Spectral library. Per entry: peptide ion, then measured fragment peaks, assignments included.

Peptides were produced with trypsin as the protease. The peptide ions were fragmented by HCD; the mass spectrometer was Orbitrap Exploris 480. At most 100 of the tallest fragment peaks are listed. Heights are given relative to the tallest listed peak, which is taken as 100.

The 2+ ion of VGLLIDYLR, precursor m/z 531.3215
110.070 9
113.070 4
115.086 5
118.085 6
119.048 4
120.080 100
129.101 35 a2
130.065 5
130.085 8
131.080 15
132.101 18
133.059 4
136.074 50 imm. Y
143.116 22
147.111 18
157.096 25 b2
157.132 22
158.091 6 y1-NH3
159.076 6
159.090 15
166.085 8
169.096 5
169.132 5
171.112 14
173.091 7
173.127 11
175.118 35 y1
177.101 4
183.148 12
185.090 6
185.127 10
185.164 10
187.069 5
187.105 5
187.142 10
189.120 4
191.117 4
197.127 11
199.178 29
200.139 5
201.085 5
201.122 18
205.095 4
207.112 7
211.142 7
213.158 8
214.117 5
215.137 10
217.133 5
218.149 7
225.157 13
226.085 4
227.175 14
228.132 5
229.116 8
229.152 11
230.113 5
233.162 4
235.106 7
242.148 12
244.162 6
245.128 6
245.186 4
249.157 5
254.148 5
258.143 9
261.155 4
263.100 4
270.179 39 b3
271.177 8 y2-NH3
272.175 4
273.192 5
275.170 8
279.097 4
284.196 11 internal GLL
285.154 6
286.141 5
288.201 7 y2
294.142 4
300.156 5
301.225 5
302.148 5
314.205 5
331.232 6
342.199 5 internal LID
355.268 7 a4
383.259 4 b4
388.251 5
392.177 5 internal IDY
401.213 4
451.262 42 y3
458.191 4
513.309 4
566.288 43 y4
679.372 83 y5
792.453 60 y6
876.465 10
877.480 6
905.538 10 y7
962.558 47 y8
Confidence: firm, 99%

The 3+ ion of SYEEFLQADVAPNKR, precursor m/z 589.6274
110.071 7
120.080 31 imm. F
129.102 18
130.085 5
131.117 3
136.075 38 imm. Y
141.102 3 internal AP-CO
143.117 4 internal VA-CO
147.112 14
157.096 4
157.133 3
159.091 6
169.096 3 internal AP
169.133 3
171.112 3 internal VA
171.148 39
173.128 4
175.118 13 y1
178.085 7
183.112 3
183.148 4
185.090 4
185.127 3
185.164 3
186.122 3
187.106 4
197.128 4
199.143 12
199.179 8
200.138 4
201.123 6
214.117 3
215.139 4
218.149 7
223.107 100 a2
226.118 3
227.174 3
228.134 3
229.117 4
231.093 4
233.163 6 internal FL-CO
241.080 3 internal EE-H2O
242.149 8 internal LQ
249.122 4 internal EF-CO
251.101 16 b2
252.102 3
257.657 3 y4^2+
259.091 13 internal EE
261.158 3 internal FL
265.117 2
277.116 6 internal EF
314.169 13
315.127 2 internal QAD
332.158 3
342.202 3
355.234 3
359.172 6
380.143 4 b3
388.148 5 internal EEF-H2O
406.157 7 internal EEF
430.244 3
435.744 3 y8^2+
467.231 3
478.263 17
490.766 5 y9-H2O^2+
491.258 8 y9-NH3^2+
497.277 2 y4-NH3
498.282 3
499.768 5 y9^2+
514.307 19 y4
556.315 4 y10^2+
585.344 17 y5
613.369 3
629.846 3 y11^2+
638.294 11
653.304 3
684.413 15 y6
694.363 3 y12^2+
724.339 7
742.411 3
751.377 8
758.893 4 y13^2+
773.317 2
785.410 3
799.438 19 y7
823.407 7
847.437 3
848.430 3
864.461 5
870.475 29 y8
872.470 3
898.502 4
920.400 4
949.474 2
951.467 7
979.486 24
997.560 2
998.534 19 y9
1078.556 3
1111.609 5 y10
Confidence: firm, 99%